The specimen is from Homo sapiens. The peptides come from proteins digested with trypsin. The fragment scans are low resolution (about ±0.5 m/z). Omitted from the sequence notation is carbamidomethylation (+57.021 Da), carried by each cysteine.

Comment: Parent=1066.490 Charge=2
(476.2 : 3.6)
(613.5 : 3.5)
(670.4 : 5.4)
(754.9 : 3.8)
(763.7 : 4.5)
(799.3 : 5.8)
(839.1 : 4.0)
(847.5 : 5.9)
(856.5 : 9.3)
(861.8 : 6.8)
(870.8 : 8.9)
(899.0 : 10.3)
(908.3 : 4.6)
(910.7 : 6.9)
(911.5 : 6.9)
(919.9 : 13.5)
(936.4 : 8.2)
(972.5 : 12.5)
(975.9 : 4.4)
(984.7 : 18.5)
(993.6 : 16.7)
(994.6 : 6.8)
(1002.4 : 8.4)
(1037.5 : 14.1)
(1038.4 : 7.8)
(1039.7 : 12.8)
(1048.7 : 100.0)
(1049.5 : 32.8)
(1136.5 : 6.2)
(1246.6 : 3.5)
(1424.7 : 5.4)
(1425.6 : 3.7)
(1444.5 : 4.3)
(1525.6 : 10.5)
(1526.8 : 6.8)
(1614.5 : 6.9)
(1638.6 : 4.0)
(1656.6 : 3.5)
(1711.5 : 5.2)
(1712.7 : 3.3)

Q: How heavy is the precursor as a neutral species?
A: 2130.965 Da; that is (m/z − 1.00728) times 2.

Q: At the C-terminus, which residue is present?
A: The residue is lysine (K).

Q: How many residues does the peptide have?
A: The peptide is 18 residues long.

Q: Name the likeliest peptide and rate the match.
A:
1) [Acetyl]-SYQSVTCQVTHEGHTVEK, 0.85
2) none of these, 0.15

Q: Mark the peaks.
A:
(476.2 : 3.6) [y4]
(613.5 : 3.5) [?]
(670.4 : 5.4) [y6]
(754.9 : 3.8) [?]
(763.7 : 4.5) [?]
(799.3 : 5.8) [y7]
(839.1 : 4.0) [?]
(847.5 : 5.9) [y15-H2O++]
(856.5 : 9.3) [y15++]
(861.8 : 6.8) [?]
(870.8 : 8.9) [?]
(899.0 : 10.3) [?]
(908.3 : 4.6) [?]
(910.7 : 6.9) [?]
(911.5 : 6.9) [?]
(919.9 : 13.5) [?]
(936.4 : 8.2) [y8]
(972.5 : 12.5) [?]
(975.9 : 4.4) [?]
(984.7 : 18.5) [?]
(993.6 : 16.7) [?]
(994.6 : 6.8) [?]
(1002.4 : 8.4) [y17++]
(1037.5 : 14.1) [y9]
(1038.4 : 7.8) [y9 isotope]
(1039.7 : 12.8) [?]
(1048.7 : 100.0) [?]
(1049.5 : 32.8) [?]
(1136.5 : 6.2) [y10]
(1246.6 : 3.5) [y11-H2O]
(1424.7 : 5.4) [y12]
(1425.6 : 3.7) [y12 isotope]
(1444.5 : 4.3) [b12-H2O]
(1525.6 : 10.5) [y13]
(1526.8 : 6.8) [y13 isotope]
(1614.5 : 6.9) [?]
(1638.6 : 4.0) [b14-H2O]
(1656.6 : 3.5) [b14]
(1711.5 : 5.2) [?]
(1712.7 : 3.3) [?]

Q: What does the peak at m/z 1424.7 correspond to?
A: The ion observed at m/z 1424.7 is y12. It represents the last 12 residues (CQVTHEGHTVEK), charge 1+.